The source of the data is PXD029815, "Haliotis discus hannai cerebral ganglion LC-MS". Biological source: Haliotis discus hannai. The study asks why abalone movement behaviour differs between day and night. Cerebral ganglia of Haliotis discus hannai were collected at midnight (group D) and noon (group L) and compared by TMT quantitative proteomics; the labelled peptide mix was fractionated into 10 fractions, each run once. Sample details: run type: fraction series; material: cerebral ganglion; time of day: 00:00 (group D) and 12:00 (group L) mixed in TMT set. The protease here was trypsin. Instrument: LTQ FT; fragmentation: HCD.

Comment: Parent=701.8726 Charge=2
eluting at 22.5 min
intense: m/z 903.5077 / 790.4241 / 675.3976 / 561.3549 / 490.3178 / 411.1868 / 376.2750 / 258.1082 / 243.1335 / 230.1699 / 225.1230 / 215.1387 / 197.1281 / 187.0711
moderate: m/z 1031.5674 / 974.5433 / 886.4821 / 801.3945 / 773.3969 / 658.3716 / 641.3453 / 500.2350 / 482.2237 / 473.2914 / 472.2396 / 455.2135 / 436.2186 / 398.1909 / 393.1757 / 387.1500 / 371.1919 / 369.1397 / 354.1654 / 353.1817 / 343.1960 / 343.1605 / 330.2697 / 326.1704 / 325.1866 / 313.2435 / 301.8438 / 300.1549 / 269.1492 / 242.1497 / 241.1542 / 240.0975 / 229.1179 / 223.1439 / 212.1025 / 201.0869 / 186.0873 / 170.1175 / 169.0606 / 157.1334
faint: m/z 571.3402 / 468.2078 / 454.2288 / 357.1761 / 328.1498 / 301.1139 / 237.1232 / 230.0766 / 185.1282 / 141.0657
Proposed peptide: ELEGALDNANK[+229.1629]
Chance of being right: 99%
PTMs: a TMT 6/10/11-plex tag on K11
Calculated monoisotopic mass: 1401.7303 Da
Error: +0.3 ppm
Explained intensity: 80%
Bond coverage: 9 of 10
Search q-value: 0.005
Protein match: Paramyosin (A0A286QYA2)
Location: 547-557
Ion assignments:
- int AL-CO, 157.13
- int EG-H2O, 169.06
- int AL, 185.13
- int NA, 186.09
- int EG, 187.07
- a2, 215.14
- b2-H2O, 225.12
- int LD, 229.12
- int DN, 230.08
- tag ion, 230.17
- int EGA-H2O, 240.10
- int GAL, 242.15
- b2, 243.13
- int EGA, 258.11
- int LEG, 300.15
- int DNA, 301.11
- int LDN, 343.16
- b3-H2O, 354.17
- int GALD, 357.18
- int LEGA, 371.19
- y1, 376.28
- b4-H2O, 411.19
- a5, 472.24
- y2-NH3, 473.29
- b5-H2O, 482.22
- y2, 490.32
- b5, 500.24
- y3, 561.35
- y4-NH3, 658.37
- y4, 675.40
- y5-NH3, 773.40
- y5, 790.42
- y6-NH3, 886.48
- y6, 903.51
- y7, 974.54
- y8, 1031.57